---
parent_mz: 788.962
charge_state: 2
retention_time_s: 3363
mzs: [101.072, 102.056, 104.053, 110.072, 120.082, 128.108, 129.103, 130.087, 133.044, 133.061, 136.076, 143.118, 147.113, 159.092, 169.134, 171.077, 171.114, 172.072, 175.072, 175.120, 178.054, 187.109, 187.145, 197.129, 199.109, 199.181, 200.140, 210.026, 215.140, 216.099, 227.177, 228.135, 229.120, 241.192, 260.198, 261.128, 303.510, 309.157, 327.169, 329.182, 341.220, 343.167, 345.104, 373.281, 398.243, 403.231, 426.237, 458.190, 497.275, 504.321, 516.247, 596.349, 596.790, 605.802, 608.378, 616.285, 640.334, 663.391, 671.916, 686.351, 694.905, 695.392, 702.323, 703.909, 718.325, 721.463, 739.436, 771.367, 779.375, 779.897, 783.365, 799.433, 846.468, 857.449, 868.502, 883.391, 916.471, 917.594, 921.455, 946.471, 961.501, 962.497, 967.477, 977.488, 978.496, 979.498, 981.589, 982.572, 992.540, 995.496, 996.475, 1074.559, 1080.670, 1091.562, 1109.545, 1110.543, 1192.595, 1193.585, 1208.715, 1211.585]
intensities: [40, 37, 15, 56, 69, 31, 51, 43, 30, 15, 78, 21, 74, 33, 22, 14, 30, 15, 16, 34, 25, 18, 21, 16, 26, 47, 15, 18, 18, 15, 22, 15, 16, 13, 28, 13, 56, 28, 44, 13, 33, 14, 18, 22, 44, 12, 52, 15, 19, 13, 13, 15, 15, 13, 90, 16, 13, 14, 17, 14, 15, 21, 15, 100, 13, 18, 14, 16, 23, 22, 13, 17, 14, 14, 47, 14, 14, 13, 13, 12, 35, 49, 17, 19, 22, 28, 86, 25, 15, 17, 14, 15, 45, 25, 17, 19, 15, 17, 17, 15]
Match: VAPTQVIM[Oxidation]IPIGPPK
P(correct): 99%
PTMs: oxidation on M8; Intensity explained: 38%; Bond coverage: 11 of 14; Protein match: Proline--tRNA ligase (proS, A0ABT6TK04); Residues: 289-303
Fragment matches: imm(Q) (101.072); imm(M) (104.053); y(1)-H2O (129.103); y(1)-NH3 (130.087); a(2) (143.118); y(1) (147.113); b(2) (171.114); int. PTQ-H2O (309.157); int. PTQ (327.169); int. TQV (329.182); y(3) (341.220); y(4) (398.243); y(8)-NH3(2+) (426.237); b(5) (497.275); b(6) (596.349); y(6) (608.378); y(13)-CH4SO(2+) (671.916); y(13)-H2O(2+) (694.905); y(13)-NH3(2+) (695.392); y(13)(2+) (703.909); y(7) (721.463); y(14)(2+) (739.436); y(8) (868.502); y(9) (981.589); y(10) (1080.670); y(11) (1208.715)

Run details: The sample analysed here came from Cohnella sp. The sample: strain: 56 VKM B-36720; genome: JAZDQE000000000; material: culture supernatant (secretome); extract: in-gel tryptic digest. Peptides were generated by digestion with trypsin. The instrument was Q Exactive HF, and the fragmentation method was HCD.